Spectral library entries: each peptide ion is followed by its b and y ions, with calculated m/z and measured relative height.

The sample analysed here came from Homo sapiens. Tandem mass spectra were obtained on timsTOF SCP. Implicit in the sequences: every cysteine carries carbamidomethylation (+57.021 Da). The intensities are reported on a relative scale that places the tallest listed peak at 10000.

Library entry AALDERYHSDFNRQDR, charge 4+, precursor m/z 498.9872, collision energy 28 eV
418.212|10000 (y6 2+)
519.242|8008 (y8 2+)
656.336|4185 (b6)
587.771|4133 (y9 2+)
418.204|3979 (y3)
344.678|3623 (y5 2+)
669.303|3623 (y10 2+)
579.762|3572 (b10 2+)
961.449|3572 (y15 2+)
290.146|3113 (y2)
835.417|2959 (y6)
819.400|2245 (b7)
747.353|2041 (y11 2+)
574.306|1683 (y4)
1158.517|1174 (b10)
1043.490|919 (b9)

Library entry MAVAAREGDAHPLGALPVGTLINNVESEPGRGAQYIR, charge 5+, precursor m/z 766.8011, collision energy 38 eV
780.901|10000 (b16 2+)
681.842|7344 (y12 2+)
617.320|7256 (y11 2+)
688.841|7080 (b14 2+)
555.261|6992 (b11 2+)
731.376|5576 (y13 2+)
845.419|5400 (y15 2+)
1037.537|5400 (y19 2+)
509.283|5044 (y9 2+)
878.962|5044 (b18 2+)
650.362|4868 (y5)
660.330|4868 (b13 2+)
901.961|4602 (y16 2+)
729.371|4514 (b7)
724.359|4248 (b15 2+)
972.457|4248 (b10)
958.503|3982 (y17 2+)
957.996|3894 (b20 2+)
901.420|3716 (b9)
788.397|3628 (y14 2+)
444.228|3452 (b5)
354.195|3186 (y6 2+)
829.428|3186 (b17 2+)
707.383|3008 (y6)
863.485|2389 (y7)
1109.516|2301 (b11)
600.329|1947 (b6)
907.473|1770 (b19 2+)
451.266|1593 (y3)

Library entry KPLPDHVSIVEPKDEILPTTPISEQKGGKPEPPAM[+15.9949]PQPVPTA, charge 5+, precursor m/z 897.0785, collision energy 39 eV
288.155|10000 (y3)
551.319|8247 (b5)
339.239|5547 (b3)
899.491|5181 (b16 2+)
437.743|4963 (b8 2+)
612.335|4744 (y6)
720.914|4380 (b13 2+)
656.867|4014 (b12 2+)
956.033|4014 (b17 2+)
874.478|3723 (b8)
842.949|2627 (b15 2+)
787.446|2117 (b7)
1086.631|2043 (b10)

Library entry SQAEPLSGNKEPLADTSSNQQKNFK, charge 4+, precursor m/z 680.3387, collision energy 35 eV
789.400|10000 (y14 2+)
408.224|7168 (y3)
769.378|7046 (b15 2+)
540.775|5483 (y9 2+)
287.135|4819 (b3)
497.259|4819 (y8 2+)
216.098|4338 (b2)
536.319|4216 (y4)
453.743|3977 (y7 2+)
626.314|3674 (b6)
684.331|3433 (y12 2+)
513.230|3313 (b5)
713.346|3071 (b7)
906.479|3071 (y7)
853.921|3013 (y15 2+)
294.181|2771 (y2)
1181.591|2771 (y10)
792.436|2710 (y6)
648.813|2410 (y11 2+)
993.511|2410 (y8)
664.378|2108 (y5)
416.178|1626 (b4)
1080.543|1385 (y9)
1577.792|1144 (y14)

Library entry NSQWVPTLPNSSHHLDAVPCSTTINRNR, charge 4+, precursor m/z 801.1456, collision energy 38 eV
907.434|10000 (b16 2+)
942.953|6211 (b17 2+)
330.141|4473 (b3)
694.857|4368 (y12 2+)
609.804|3738 (y10 2+)
445.263|3474 (y3)
561.278|3474 (y9 2+)
615.289|3369 (b5)
877.442|2896 (y15 2+)
989.487|2842 (y17 2+)
1138.551|2842 (y20 2+)
945.971|1790 (y16 2+)
516.220|1737 (b4)

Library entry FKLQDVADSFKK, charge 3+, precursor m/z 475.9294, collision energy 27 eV
695.372|10000 (y6)
624.335|5117 (y5)
276.171|5088 (b2)
509.308|4468 (y4)
632.340|4468 (b5)
422.276|3167 (y3)
519.267|3047 (y9 2+)
639.856|2959 (y11 2+)
316.674|2810 (b5 2+)
348.190|2810 (y6 2+)
1037.526|2426 (y9)
401.727|2396 (b7 2+)
255.158|2072 (y4 2+)
575.809|2012 (y10 2+)
909.468|2012 (y8)
312.671|1864 (y5 2+)
397.724|1864 (y7 2+)
731.409|1804 (b6)
455.237|1775 (y8 2+)
389.255|1716 (b3)
275.208|1686 (y2)
517.313|1332 (b4)
794.441|977 (y7)

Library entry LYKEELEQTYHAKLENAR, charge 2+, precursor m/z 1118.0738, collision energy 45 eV
360.199|10000 (y3)
489.242|8193 (y4)
602.326|4575 (y5)
663.335|4575 (b5)
801.458|4255 (y7)
534.292|4148 (b4)
730.421|4148 (y6)

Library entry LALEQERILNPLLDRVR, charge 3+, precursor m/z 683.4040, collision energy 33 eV
434.772|10000 (y7 2+)
215.648|7295 (y3 2+)
590.838|6738 (b10 2+)
604.877|4419 (y10 2+)
888.012|4309 (b15 2+)
548.335|4143 (y9 2+)
491.793|4089 (y8 2+)
430.288|4033 (y3)
771.484|3647 (y6)
298.213|3591 (b3)
533.816|3591 (b9 2+)
747.449|3481 (y12 2+)
684.356|3369 (b6)
274.187|3315 (y2)
682.928|3259 (y11 2+)
876.000|3259 (y14 2+)
932.542|2983 (y15 2+)
868.536|2874 (y7)
953.541|2817 (b8)
752.448|2761 (b13 2+)
658.399|2487 (y5)
811.478|2487 (y13 2+)
639.364|2430 (b11 2+)
427.255|1381 (b4)
420.732|1271 (b7 2+)
840.457|1215 (b7)
545.315|1160 (y4)
1095.663|1160 (y9)

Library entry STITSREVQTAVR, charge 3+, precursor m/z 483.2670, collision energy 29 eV
573.815|10000 (y10 2+)
630.357|5000 (y11 2+)
523.291|4175 (y9 2+)
637.341|2783 (b12 2+)
673.399|2527 (y6)
274.187|1959 (y2)
958.543|1959 (y8)
479.775|1881 (y8 2+)
446.272|1830 (y4)
680.881|1830 (y12 2+)
388.201|1779 (b7 2+)
345.224|1598 (y3)
574.331|1572 (y5)
874.463|1237 (b8)
403.219|1185 (b4)
646.352|1134 (b6)
302.171|850 (b3)
337.203|850 (y6 2+)
802.442|619 (y7)
775.394|593 (b7)

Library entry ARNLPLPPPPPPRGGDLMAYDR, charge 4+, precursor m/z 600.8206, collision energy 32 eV
290.146|10000 (y2)
868.433|9326 (y16 2+)
455.272|9189 (b4)
665.409|9053 (b6)
674.327|8647 (y12 2+)
819.906|8647 (y15 2+)
342.188|8379 (b3)
771.380|8242 (y14 2+)
768.371|8110 (y6)
722.854|7837 (y13 2+)
524.246|6079 (y4)
552.325|3379 (b5)

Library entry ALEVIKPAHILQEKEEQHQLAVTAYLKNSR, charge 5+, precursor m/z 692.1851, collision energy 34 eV
390.722|10000 (y6 2+)
780.436|9917 (y6)
617.373|8750 (y5)
504.289|7251 (y4)
480.287|7168 (b9 2+)
682.388|6919 (y12 2+)
426.240|6748 (y7 2+)
561.817|6582 (y10 2+)
376.194|5669 (y3)
413.239|5581 (b4)
952.521|5083 (y8)
536.829|4751 (b10 2+)
476.764|4666 (y8 2+)
750.918|4666 (y13 2+)
1122.627|4250 (y10)
526.324|4084 (b5)
314.171|3667 (b3)
1051.589|3667 (y9)
1235.711|2167 (y11)
785.969|2084 (b14 2+)
526.298|2000 (y9 2+)
1047.571|1917 (b18 2+)
851.473|1166 (y7)
959.567|917 (b9)

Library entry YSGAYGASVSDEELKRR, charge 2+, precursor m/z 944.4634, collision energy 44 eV
945.511|10000 (y7)
251.103|8062 (b2)
572.399|7910 (y4)
830.484|7910 (y6)
308.124|5972 (b3)
757.315|5674 (b8)

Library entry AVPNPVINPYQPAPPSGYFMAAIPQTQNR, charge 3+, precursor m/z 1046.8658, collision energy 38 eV
499.773|10000 (y9 2+)
805.457|8242 (b8)
889.438|6924 (y16 2+)
691.414|5713 (b7)
856.464|5386 (y7)
743.379|4065 (y6)
646.327|3955 (y5)
578.330|3186 (b6)
1193.631|2637 (b11)
720.359|1978 (y12 2+)
927.501|1428 (y8)
1361.721|1099 (b13)

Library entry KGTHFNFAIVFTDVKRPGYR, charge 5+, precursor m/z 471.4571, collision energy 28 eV
388.730|10000 (y6 2+)
495.778|8804 (y8 2+)
452.227|8359 (b8 2+)
508.769|7090 (b9 2+)
546.301|6416 (y9 2+)
438.264|6045 (y7 2+)
619.836|5747 (y10 2+)
343.174|5371 (b6 2+)
669.370|5225 (y11 2+)
571.299|5151 (b5)
492.257|4924 (y4)
416.709|4104 (b7 2+)
648.358|4104 (y5)
776.453|3955 (y6)
685.342|3508 (b6)
903.447|3135 (b8)
287.171|2612 (b3)
990.548|2612 (y8)
424.230|1567 (b4)
1016.531|1567 (b9)
1084.574|895 (y18 2+)
832.410|746 (b7)